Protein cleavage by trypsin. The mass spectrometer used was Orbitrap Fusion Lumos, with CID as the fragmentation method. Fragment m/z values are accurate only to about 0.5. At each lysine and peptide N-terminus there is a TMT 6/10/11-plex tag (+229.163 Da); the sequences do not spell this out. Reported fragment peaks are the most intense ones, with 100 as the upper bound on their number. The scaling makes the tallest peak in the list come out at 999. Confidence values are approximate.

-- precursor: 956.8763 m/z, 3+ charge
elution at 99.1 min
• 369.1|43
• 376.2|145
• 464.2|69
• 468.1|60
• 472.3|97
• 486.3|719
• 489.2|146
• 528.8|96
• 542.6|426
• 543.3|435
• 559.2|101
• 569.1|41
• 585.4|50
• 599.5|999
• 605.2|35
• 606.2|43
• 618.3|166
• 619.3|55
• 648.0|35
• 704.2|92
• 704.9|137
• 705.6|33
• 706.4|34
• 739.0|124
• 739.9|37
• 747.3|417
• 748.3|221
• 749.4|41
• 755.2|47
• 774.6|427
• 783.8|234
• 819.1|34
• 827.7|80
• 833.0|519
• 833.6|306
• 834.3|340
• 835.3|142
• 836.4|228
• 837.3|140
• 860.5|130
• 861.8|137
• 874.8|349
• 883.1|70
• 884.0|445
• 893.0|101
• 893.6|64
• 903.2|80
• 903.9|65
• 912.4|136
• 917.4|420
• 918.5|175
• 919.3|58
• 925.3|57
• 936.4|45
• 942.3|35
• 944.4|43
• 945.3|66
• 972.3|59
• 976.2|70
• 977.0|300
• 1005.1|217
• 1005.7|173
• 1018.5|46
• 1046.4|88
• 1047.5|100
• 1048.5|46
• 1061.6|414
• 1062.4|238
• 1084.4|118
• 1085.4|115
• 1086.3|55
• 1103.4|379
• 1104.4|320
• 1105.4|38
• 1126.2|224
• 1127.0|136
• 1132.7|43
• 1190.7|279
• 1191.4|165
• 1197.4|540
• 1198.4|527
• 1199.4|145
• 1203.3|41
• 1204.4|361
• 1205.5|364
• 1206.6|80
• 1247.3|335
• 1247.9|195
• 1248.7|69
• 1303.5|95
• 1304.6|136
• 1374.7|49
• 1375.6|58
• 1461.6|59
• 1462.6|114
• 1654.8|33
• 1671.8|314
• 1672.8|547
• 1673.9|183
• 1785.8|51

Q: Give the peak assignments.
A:
y1: 376.2
y2: 489.2
y3: 618.3
y4: 747.3
y5: 860.5
y6: 917.4
y7: 1046.4
y8: 1103.4
y9: 1204.4
y10: 1303.5
y11: 1374.7
y12: 1461.6
y14: 1671.8
y14^2+: 836.4
y15^2+: 893.0
b3: 559.2
b4: 706.4
b5: 834.3
b6^2+: 486.3
b7: 1084.4
b7^2+: 542.6
b8: 1197.4
b8^2+: 599.5
b9^2+: 648.0
b10^2+: 704.2
b12^2+: 783.8
b13^2+: 833.0
b15^2+: 912.4
b16^2+: 977.0
b17^2+: 1005.1
b18^2+: 1061.6
b19^2+: 1126.2
b20^2+: 1190.7
b21^2+: 1247.3
y2-NH3: 472.3
y14-NH3: 1654.8
b11-H2O^2+: 739.0
b14^2+ or y15-H2O^2+: 884.0
y3 13C: 619.3
y4 13C: 748.3
b5 13C: 835.3
y6 13C: 918.5
y8 13C: 1104.4

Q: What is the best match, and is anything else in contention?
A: TVEFQHIIPISAVTGEGIEELK - firm, 99%

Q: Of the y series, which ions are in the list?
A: y1, y2, y3, y4, y5, y6, y7, y8, y9, y10, y11, y12, y14 and y15.

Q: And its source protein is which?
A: GTP-binding protein 10 (GTPBP10, A4D1E9), residues 315 to 336.

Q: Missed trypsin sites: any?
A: None present.